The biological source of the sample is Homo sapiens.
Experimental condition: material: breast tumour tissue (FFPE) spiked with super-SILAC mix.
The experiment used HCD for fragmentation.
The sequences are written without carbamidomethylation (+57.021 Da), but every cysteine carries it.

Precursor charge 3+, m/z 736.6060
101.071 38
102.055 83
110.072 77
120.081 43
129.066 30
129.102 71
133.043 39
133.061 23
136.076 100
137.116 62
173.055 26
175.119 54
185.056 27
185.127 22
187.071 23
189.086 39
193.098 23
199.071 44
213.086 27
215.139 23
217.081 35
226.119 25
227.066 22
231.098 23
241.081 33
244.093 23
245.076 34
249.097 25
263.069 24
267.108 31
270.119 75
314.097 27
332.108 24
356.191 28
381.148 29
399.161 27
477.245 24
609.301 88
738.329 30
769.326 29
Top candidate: DTDM[+15.9949]DGVGDQCDNCPLEHN (fairly confident, 90%)
PTMs: oxidation on M4
Chemical formula: C83H126N26O39S3
Calculated mass: 2206.7838 Da
Error: +5.6 ppm
Neutral mass: 2206.796 Da
Order taken from the database: D1-T2, M4-N13, P15-L16
Peak assignments: 101.071: imm. Q; 102.055: imm. E; 110.072: imm. H; 133.043: imm. C(cam); 133.061: y1; 189.086: a2; 199.071: b2-18; 217.081: b2; 270.119: y2; 314.097: b3-18; 332.108: b3; 381.148: y3-18; 399.161: y3; 477.245: internal PLEH; 609.301: y5; 769.326: y6